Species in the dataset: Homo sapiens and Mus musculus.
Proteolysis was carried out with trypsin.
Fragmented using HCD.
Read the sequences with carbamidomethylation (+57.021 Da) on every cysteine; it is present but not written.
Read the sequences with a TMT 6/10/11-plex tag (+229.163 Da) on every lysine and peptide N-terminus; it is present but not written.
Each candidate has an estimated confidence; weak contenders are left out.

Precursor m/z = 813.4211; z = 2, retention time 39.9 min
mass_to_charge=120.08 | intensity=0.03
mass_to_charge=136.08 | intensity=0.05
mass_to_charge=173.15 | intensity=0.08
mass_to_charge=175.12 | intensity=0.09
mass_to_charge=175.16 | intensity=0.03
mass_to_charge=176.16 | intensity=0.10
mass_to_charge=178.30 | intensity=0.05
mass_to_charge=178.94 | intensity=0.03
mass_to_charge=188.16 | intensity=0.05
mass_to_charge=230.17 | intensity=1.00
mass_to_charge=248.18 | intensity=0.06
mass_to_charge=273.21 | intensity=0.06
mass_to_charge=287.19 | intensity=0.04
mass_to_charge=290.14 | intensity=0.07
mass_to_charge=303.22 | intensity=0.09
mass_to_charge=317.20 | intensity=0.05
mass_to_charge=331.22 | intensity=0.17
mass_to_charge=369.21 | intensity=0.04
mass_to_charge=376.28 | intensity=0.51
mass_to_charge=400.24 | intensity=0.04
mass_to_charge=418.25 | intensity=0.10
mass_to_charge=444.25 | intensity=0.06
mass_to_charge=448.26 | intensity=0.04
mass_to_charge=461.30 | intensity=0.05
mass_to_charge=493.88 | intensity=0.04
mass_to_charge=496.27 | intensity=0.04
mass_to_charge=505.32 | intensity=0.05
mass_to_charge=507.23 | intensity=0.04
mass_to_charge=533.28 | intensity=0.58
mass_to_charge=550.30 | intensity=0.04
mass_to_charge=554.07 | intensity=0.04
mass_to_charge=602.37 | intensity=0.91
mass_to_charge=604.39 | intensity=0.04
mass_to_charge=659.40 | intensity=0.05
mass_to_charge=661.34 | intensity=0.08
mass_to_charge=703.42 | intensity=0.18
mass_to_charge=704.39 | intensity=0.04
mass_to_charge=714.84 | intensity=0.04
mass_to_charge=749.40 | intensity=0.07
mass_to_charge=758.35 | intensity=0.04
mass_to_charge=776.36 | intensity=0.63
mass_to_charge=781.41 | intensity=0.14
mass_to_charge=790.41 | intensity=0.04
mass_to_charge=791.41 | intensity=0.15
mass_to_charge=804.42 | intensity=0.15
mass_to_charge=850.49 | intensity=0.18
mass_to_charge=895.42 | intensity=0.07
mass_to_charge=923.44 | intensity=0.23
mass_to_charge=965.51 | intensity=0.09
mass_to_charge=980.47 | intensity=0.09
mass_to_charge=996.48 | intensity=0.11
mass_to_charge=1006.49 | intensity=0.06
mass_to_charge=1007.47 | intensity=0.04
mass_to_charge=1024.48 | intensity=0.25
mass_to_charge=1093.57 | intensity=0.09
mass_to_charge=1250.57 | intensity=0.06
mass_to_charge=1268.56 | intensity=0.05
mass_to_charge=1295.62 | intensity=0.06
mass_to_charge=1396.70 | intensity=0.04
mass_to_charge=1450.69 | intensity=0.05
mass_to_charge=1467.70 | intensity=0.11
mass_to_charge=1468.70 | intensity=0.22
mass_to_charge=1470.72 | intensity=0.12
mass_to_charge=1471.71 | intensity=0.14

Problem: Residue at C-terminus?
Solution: Lysine [K].

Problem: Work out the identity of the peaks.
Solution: 376.28: y1 | 505.32: y2 | 602.37: y3 | 703.42: y4 | 850.49: y5 | 965.51: y6 | 1093.57: y7 | 1295.62: y9 | 331.22: b1 | 418.25: b2 | 533.28: b3 | 661.34: b4 | 776.36: b5 | 923.44: b6 | 1024.48: b7 | 1250.57: b9 | 400.24: b2-H2O | 758.35: b5-H2O | 303.22: a1 | 996.48: a7 | 804.42: prec-H2O++ | 120.08: imm(F) | 230.17: whole tag

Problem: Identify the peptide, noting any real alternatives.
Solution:
1. TSDQDFTPEK [0.99]